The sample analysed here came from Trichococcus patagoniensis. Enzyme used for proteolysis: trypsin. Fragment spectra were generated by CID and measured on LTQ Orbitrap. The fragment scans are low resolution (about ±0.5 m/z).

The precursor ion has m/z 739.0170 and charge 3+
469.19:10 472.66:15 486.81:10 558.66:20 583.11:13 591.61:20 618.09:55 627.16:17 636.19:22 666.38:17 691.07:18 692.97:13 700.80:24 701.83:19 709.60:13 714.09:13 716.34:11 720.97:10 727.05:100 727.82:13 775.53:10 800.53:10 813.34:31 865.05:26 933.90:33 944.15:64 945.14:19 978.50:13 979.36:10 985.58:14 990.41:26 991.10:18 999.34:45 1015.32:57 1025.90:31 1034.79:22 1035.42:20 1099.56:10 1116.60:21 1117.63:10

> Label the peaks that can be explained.
666.38 is y6; 813.34 is y7 +M[Oxidation]; 944.15 is y8 +M; 472.66 is y8^2; 1015.32 is y9 +A; 1116.60 is y10 +T; 558.66 is y10^2; 865.05 is y15^2; 1099.56 is b9; 636.19 is b11^2 +TA; 775.53 is b13^2 +MM[Oxidation]; 999.34 is b17^2; 469.19 is b4-H2O; 692.97 is b12-H2O^2; 933.90 is b16-H2O^2; 990.41 is b17-H2O^2; 1025.90 is b18-H2O^2; 945.14 is y8+i; 1117.63 is y10+i

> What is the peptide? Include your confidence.
EEEVQKENLTAMM[Oxidation]DGYIAK
Confidence: firm

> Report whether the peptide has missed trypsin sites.
Yes: after K6 (1 in all).

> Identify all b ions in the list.
b9, b11, b13 and b17.

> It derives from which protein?
Formate acetyltransferase (C8U37_10827, A0A2T5IKY9), residues 665 to 683.

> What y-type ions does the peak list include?
y6, y7, y8, y9, y10 and y15.